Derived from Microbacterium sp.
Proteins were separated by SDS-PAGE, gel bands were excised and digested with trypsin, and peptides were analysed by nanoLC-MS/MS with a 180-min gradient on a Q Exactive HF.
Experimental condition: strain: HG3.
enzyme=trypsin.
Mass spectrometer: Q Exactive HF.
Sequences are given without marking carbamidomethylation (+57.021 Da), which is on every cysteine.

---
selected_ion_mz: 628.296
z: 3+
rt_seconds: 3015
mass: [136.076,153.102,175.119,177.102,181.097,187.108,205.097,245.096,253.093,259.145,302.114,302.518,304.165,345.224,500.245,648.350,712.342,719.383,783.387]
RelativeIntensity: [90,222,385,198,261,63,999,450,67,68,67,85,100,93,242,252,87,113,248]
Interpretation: FGVPM[Oxidation]GFGGPHAGYM[Oxidation]AVR [very likely]
PTMs: oxidation on M5 and oxidation on M15; Calculated monoisotopic mass: 1881.8654 Da; Explained intensity: 74%; Bonds covered: 6 of 17; Order not fixed by the main ion series: F1-G2, P4-H11, G13-M15, A16-V17
Fragment ions: 205.097 = b2, 245.096 = int(PM[Oxidation]), 175.119 = y1, 648.350 = y6-CH4SO, 783.387 = y7, 177.102 = a2, 719.383 = y7-CH4SO, 304.165 = b3, 345.224 = y3, 136.076 = immonium Y, 712.342 = y6